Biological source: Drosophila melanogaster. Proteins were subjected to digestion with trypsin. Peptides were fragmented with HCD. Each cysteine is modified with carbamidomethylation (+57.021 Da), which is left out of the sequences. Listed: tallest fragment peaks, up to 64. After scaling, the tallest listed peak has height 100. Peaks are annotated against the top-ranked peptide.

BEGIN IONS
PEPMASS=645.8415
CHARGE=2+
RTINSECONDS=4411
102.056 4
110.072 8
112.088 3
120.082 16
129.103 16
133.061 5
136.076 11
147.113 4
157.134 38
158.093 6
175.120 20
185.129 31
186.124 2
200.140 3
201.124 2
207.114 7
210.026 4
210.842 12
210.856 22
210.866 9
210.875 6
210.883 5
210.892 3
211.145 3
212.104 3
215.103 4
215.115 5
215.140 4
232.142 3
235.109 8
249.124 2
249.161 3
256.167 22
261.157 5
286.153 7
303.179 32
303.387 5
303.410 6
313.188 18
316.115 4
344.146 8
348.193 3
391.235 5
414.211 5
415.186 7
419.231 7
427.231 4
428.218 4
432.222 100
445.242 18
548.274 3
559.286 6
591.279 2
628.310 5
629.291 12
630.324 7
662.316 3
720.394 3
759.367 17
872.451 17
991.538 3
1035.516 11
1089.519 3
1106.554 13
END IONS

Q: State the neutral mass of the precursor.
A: 1289.668 Da = 2 × (m/z − 1.00728).

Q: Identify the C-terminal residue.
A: Asparagine, written N.

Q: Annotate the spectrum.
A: 102.056: imm(E); 133.061: y1; 136.076: imm(Y); 157.134: a2; 185.129: b2; 256.167: b3; 261.157: y2; 313.188: PSK internal; 348.193: y3; 391.235: a4; 419.231: b4; 427.231: y4-H2O; 428.218: y4-NH3; 445.242: y4; 559.286: y5; 630.324: y6; 759.367: y7; 872.451: y8; 1035.516: y9; 1089.519: y10-NH3; 1106.554: y10

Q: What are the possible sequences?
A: AIAYIEANPSKN
Certainty: confident